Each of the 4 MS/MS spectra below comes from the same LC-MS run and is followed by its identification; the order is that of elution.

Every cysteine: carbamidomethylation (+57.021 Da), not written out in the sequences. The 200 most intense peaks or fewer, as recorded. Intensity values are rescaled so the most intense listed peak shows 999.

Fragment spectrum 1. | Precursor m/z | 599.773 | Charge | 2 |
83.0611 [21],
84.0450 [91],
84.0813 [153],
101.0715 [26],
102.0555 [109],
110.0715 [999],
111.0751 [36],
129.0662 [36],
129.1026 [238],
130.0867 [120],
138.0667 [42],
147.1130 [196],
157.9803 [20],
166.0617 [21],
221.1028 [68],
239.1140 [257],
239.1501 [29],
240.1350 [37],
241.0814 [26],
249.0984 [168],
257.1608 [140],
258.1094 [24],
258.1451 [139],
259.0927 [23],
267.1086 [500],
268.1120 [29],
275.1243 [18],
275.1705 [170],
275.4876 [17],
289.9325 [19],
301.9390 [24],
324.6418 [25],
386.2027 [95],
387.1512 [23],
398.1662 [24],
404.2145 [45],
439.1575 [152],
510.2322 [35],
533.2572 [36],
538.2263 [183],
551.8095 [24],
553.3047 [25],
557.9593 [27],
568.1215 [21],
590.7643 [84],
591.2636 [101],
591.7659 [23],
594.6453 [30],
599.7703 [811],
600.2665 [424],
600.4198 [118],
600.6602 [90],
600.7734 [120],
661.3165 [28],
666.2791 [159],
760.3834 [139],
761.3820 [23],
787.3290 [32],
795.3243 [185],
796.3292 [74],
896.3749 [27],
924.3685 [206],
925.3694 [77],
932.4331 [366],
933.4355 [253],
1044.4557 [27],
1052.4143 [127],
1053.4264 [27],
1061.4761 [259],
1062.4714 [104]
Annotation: 147.1130 is y(1), 275.1705 is y(2), 404.2145 is y(3), 533.2572 is y(4), 661.3165 is y(5), 760.3834 is y(6), 932.4331 is y(8), 1061.4761 is y(9), 267.1086 is b(2), 439.1575 is b(4), 538.2263 is b(5), 666.2791 is b(6), 795.3243 is b(7), 398.1662 is b(7)^2, 924.3685 is b(8), 129.1026 is y(1)-H2O, 130.0867 is y(1)-NH3, 257.1608 is y(2)-H2O, 258.1451 is y(2)-NH3, 386.2027 is y(3)-H2O, 1044.4557 is y(9)-NH3, 249.0984 is b(2)-H2O, 324.6418 is b(6)-H2O^2, 239.1140 is a(2), 510.2322 is a(5), 896.3749 is a(8), 590.7643 is precursor-H2O^2, 599.7703 is precursor^2, 241.0814 is internal-EE-H2O, 258.1094 is internal-QE, 259.0927 is internal-EE, 387.1512 is internal-QEE, 84.0450 is immonium E-H2O, 84.0813 is immonium K-NH3, 101.0715 is immonium Q, 102.0555 is immonium E, 110.0715 is immonium H, 111.0751 is immonium H 13C, 268.1120 is b(2) 13C, 591.2636 is precursor-H2O^2 13C, 591.7659 is precursor-H2O^2 13C2, 600.2665 is precursor^2 13C, 600.7734 is precursor^2 13C2, 761.3820 is y(6) 13C, 796.3292 is b(7) 13C, 925.3694 is b(8) 13C, 933.4355 is y(8) 13C, 1062.4714 is y(9) 13C
Assignment: HEGDVQEEQK (confidence 99%)
Chemical formula: C48H75N15O21
Calculated monoisotopic mass: 1197.5262 Da
Intensity explained: 90%

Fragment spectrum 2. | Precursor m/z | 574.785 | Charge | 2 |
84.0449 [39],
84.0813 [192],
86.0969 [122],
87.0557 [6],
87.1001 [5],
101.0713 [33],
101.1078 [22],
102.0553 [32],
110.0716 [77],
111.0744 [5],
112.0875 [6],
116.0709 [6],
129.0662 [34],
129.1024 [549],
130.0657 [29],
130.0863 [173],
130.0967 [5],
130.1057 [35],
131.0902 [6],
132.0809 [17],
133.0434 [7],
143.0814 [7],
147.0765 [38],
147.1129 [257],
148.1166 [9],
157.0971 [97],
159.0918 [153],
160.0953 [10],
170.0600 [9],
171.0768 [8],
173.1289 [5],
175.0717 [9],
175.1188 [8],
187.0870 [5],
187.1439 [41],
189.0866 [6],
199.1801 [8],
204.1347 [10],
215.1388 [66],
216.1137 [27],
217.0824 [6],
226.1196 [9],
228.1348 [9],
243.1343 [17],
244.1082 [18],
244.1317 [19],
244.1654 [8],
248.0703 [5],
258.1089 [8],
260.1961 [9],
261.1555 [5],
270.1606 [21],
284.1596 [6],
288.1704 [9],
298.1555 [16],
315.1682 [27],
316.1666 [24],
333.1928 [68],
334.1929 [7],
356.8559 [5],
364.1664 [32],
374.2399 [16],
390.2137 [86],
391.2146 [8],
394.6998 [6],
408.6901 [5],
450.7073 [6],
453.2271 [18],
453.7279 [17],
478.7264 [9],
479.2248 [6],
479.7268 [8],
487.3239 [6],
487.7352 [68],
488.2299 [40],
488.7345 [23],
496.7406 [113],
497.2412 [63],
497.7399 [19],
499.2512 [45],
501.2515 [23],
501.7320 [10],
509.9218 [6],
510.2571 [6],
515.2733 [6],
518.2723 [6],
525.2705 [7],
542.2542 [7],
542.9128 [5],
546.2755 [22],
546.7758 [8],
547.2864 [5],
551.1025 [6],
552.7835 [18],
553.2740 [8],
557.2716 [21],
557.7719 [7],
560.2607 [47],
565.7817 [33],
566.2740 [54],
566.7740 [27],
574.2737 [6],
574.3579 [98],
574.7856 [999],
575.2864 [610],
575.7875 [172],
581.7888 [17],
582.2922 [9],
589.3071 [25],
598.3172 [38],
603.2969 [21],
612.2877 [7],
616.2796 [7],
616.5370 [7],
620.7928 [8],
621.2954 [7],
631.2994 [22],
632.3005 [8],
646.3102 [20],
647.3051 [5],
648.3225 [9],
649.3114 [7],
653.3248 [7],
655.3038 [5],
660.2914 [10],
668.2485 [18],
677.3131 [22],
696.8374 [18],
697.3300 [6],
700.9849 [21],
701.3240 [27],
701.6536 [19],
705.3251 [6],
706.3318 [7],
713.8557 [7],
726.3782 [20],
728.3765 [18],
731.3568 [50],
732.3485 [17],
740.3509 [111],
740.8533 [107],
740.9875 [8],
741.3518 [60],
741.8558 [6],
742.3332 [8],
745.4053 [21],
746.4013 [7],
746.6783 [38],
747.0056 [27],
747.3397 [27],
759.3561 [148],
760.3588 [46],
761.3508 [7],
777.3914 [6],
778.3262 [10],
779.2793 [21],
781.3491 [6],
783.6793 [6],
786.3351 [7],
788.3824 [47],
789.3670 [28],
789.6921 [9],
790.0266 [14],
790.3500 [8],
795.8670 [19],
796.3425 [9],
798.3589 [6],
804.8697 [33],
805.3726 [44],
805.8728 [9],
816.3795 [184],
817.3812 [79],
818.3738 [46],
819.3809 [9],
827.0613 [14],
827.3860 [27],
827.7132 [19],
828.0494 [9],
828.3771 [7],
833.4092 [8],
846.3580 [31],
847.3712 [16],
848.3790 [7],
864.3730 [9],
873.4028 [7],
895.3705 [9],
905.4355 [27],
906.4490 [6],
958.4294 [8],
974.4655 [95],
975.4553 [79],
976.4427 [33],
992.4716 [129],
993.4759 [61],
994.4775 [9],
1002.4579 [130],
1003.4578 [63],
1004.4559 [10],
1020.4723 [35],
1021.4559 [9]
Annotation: 147.1129 is y(1), 333.1928 is y(2), 390.2137 is y(3), 518.2723 is y(4), 589.3071 is y(5), 745.4053 is y(6), 905.4355 is y(7), 453.2271 is y(7)^2, 992.4716 is y(8), 496.7406 is y(8)^2, 546.2755 is y(9)^2, 157.0971 is b(2), 244.1317 is b(3), 560.2607 is b(5), 631.2994 is b(6), 759.3561 is b(7), 816.3795 is b(8), 408.6901 is b(8)^2, 1002.4579 is b(9), 501.7320 is b(9)^2, 130.0863 is y(1)-NH3, 316.1666 is y(2)-NH3, 501.2515 is y(4)-NH3, 728.3765 is y(6)-NH3, 974.4655 is y(8)-H2O, 975.4553 is y(8)-NH3, 487.7352 is y(8)-H2O^2, 488.2299 is y(8)-NH3^2, 226.1196 is b(3)-H2O, 542.2542 is b(5)-H2O, 742.3332 is b(7)-NH3, 129.1024 is a(2), 731.3568 is a(7), 788.3824 is a(8), 565.7817 is precursor-H2O^2, 566.2740 is precursor-NH3^2, 574.7856 is precursor^2, 216.1137 is internal-GW-CO, 244.1082 is internal-GW, 248.0703 is internal-SC, 84.0449 is immonium Q-NH3, 84.0813 is immonium K-NH3, 101.0713 is immonium Q, 101.1078 is immonium K, 112.0875 is immonium R-NH3, 133.0434 is immonium C(cam), 159.0918 is immonium W, 131.0902 is y(1)-NH3 13C, 148.1166 is y(1) 13C, 160.0953 is immonium W 13C, 334.1929 is y(2) 13C, 391.2146 is y(3) 13C, 453.7279 is y(7)^2 13C, 488.7345 is y(8)-NH3^2 13C, 497.2412 is y(8)^2 13C, 497.7399 is y(8)^2 13C2, 546.7758 is y(9)^2 13C, 566.7740 is precursor-NH3^2 13C, 575.2864 is precursor^2 13C, 575.7875 is precursor^2 13C2, 632.3005 is b(6) 13C, 760.3588 is b(7) 13C, 817.3812 is b(8) 13C, 993.4759 is y(8) 13C, 994.4775 is y(8) 13C2, 1003.4578 is b(9) 13C, 1004.4559 is b(9) 13C2
Assignment: GVSCRAQGWK (confidence 99%)
Chemical formula: C48H77N17O14S
Calculated monoisotopic mass: 1147.5557 Da
Intensity explained: 70%

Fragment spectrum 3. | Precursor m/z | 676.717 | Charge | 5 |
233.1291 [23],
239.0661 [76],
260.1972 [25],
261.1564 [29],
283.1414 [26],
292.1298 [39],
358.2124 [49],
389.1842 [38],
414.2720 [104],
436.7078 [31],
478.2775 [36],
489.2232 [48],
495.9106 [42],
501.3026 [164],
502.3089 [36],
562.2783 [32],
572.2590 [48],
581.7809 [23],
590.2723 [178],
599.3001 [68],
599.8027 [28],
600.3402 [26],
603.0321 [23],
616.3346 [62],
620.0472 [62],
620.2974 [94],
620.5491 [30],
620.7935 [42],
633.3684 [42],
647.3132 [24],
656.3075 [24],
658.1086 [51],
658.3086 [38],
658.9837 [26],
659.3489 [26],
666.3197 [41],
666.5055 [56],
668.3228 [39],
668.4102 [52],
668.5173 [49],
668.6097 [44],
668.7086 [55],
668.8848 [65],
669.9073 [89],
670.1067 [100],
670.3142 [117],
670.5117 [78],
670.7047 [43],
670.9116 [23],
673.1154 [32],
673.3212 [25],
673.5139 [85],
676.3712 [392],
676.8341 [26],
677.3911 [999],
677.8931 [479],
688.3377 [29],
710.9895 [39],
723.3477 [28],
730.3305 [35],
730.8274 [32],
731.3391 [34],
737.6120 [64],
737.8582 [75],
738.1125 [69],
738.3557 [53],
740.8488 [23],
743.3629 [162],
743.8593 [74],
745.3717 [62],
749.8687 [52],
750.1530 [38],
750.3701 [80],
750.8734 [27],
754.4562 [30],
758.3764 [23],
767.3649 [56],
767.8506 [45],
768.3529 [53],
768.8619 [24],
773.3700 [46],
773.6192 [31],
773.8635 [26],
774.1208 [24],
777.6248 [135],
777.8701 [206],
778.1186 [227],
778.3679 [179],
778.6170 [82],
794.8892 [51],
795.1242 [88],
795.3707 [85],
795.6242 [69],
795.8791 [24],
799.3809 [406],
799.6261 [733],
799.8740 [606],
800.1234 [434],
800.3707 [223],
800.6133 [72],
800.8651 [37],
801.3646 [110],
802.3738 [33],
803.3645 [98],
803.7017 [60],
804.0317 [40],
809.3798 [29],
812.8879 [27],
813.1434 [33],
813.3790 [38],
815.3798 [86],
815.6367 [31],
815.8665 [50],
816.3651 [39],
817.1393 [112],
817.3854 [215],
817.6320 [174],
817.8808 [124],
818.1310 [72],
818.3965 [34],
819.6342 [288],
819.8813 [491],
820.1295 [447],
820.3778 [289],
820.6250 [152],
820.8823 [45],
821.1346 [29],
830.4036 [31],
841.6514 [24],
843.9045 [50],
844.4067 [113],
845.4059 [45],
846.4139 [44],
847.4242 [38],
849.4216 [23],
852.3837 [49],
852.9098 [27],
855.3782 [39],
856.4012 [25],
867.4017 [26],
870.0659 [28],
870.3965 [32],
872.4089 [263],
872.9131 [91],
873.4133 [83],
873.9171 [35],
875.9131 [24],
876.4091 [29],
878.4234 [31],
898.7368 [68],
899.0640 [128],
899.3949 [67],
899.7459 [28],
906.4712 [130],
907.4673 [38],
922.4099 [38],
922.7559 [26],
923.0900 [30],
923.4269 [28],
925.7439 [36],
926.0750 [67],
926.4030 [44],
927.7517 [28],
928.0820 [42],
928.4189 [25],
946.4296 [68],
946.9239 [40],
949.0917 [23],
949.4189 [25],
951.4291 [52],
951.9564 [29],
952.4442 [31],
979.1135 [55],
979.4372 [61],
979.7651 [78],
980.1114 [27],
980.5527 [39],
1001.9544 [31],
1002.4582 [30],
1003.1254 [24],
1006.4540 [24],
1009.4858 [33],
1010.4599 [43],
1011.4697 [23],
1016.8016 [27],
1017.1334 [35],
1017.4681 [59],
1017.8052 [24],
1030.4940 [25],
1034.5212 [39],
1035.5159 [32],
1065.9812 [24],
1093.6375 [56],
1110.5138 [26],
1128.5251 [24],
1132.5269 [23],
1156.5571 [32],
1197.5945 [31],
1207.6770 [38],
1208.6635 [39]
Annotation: 260.1972 is y(2), 414.2720 is y(4), 501.3026 is y(5), 616.3346 is y(6), 745.3717 is y(7), 1009.4858 is y(9), 1156.5571 is y(10), 749.8687 is y(12)^2, 815.3798 is y(13)^2, 843.9045 is y(14)^2, 872.4089 is y(15)^2, 951.4291 is y(17)^2, 658.3086 is y(18)^3, 1030.4940 is y(19)^2, 849.4216 is y(24)^3, 878.4234 is y(25)^3, 768.3529 is b(16)^2, 875.9131 is b(19)^2, 599.3001 is y(6)-NH3, 673.1154 is precursor-H2O^5, 673.3212 is precursor-NH3^5, 502.3089 is y(5) 13C, 750.3701 is y(12)^2 13C, 750.8734 is y(12)^2 13C2, 872.9131 is y(15)^2 13C, 873.4133 is y(15)^2 13C2, 873.9171 is y(15)^2 13C3, 876.4091 is b(19)^2 13C
Assignment: NASCGTRSAGRTTSAGTGGMWRFYTEDSPGLK (confidence 90%)
Chemical formula: C140H219N45O49S2
Calculated monoisotopic mass: 3378.5470 Da
Intensity explained: 11%

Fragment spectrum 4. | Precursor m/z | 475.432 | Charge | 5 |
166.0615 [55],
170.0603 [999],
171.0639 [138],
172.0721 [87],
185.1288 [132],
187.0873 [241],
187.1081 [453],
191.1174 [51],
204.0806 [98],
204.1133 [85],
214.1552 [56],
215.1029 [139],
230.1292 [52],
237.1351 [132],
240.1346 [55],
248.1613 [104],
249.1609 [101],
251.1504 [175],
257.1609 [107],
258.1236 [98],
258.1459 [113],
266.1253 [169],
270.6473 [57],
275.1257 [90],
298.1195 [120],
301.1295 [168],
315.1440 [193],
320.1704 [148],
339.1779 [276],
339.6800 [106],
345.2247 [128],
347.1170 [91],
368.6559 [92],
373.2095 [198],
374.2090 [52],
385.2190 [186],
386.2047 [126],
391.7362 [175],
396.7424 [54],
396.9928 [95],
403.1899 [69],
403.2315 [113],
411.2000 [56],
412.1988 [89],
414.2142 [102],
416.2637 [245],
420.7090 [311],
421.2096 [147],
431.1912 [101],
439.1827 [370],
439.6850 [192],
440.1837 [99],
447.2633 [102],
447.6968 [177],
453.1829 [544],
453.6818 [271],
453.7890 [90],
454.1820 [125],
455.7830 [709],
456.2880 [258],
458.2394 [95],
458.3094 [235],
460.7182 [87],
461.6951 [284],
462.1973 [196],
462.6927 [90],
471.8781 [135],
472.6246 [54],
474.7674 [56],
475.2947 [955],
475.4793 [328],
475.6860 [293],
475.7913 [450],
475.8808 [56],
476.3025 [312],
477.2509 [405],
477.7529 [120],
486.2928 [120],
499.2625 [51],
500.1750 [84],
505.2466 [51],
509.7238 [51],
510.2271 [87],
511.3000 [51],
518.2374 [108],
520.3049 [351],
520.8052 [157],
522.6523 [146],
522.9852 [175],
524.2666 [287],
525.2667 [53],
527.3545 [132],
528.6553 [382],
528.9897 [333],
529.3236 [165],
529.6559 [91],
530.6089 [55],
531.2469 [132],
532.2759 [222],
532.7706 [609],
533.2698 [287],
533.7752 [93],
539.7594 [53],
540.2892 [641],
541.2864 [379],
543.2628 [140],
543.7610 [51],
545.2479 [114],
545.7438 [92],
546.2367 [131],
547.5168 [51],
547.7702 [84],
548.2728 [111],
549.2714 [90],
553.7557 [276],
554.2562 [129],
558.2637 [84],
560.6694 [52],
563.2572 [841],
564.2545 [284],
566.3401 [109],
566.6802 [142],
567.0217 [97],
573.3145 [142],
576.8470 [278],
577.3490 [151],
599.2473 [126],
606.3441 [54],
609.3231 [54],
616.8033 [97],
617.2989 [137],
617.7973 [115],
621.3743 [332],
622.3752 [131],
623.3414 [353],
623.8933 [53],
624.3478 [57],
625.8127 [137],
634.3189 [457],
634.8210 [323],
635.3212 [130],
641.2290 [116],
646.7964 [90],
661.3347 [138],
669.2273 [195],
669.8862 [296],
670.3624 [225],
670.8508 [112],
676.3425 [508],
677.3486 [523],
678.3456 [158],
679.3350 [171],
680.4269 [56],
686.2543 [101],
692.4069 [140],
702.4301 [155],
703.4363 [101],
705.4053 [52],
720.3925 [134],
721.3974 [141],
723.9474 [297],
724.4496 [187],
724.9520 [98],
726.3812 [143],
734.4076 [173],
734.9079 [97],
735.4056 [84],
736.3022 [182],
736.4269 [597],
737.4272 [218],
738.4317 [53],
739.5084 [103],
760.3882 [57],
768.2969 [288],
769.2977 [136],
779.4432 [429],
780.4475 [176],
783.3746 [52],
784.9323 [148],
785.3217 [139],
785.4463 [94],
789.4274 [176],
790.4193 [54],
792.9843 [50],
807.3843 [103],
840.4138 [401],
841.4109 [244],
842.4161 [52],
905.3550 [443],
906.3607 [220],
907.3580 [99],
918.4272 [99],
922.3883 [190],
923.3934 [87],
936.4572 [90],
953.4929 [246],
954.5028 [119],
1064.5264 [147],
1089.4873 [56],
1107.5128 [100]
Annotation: 403.2315 is y(3), 540.2892 is y(4), 270.6473 is y(4)^2, 677.3486 is y(5), 339.1779 is y(5)^2, 840.4138 is y(6), 420.7090 is y(6)^2, 953.4929 is y(7), 477.2509 is y(7)^2, 634.3189 is y(9)^2, 726.3812 is y(11)^2, 676.3425 is y(16)^3, 347.1170 is b(2), 686.2543 is b(5), 785.3217 is b(6), 922.3883 is b(7), 461.6951 is b(7)^2, 518.2374 is b(8)^2, 553.7557 is b(9)^2, 646.7964 is b(10)^2, 257.1609 is y(2)-H2O, 258.1459 is y(2)-NH3, 385.2190 is y(3)-H2O, 386.2047 is y(3)-NH3, 412.1988 is y(6)-NH3^2, 1064.5264 is y(8)-NH3, 532.7706 is y(8)-NH3^2, 625.8127 is y(9)-NH3^2, 414.2142 is internal-IYH, 500.1750 is internal-CAMH, 531.2469 is internal-HHQQ, 339.6800 is y(5)^2 13C, 421.2096 is y(6)^2 13C, 462.1973 is b(7)^2 13C, 477.7529 is y(7)^2 13C, 533.2698 is y(8)-NH3^2 13C, 533.7752 is y(8)-NH3^2 13C2, 554.2562 is b(9)^2 13C, 634.8210 is y(9)^2 13C, 635.3212 is y(9)^2 13C2, 678.3456 is y(5) 13C, 841.4109 is y(6) 13C, 842.4161 is y(6) 13C2, 923.3934 is b(7) 13C, 954.5028 is y(7) 13C
Assignment: WCAMHVHIAWQIYHHQQK (confidence 99%)
Chemical formula: C109H153N33O24S2
Calculated monoisotopic mass: 2372.1208 Da
Intensity explained: 26%

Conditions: The sample derives from Homo sapiens. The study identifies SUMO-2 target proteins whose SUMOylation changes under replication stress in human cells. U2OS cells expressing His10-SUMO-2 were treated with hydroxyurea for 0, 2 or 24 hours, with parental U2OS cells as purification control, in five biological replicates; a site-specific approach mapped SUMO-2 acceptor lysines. Sample details: strain: U2OS; treatment: hydroxyurea; time: 24 h; extract: His10-SUMO-2 conjugate purification (denaturing). The enzyme used for digestion was trypsin. Precursors were fragmented using HCD.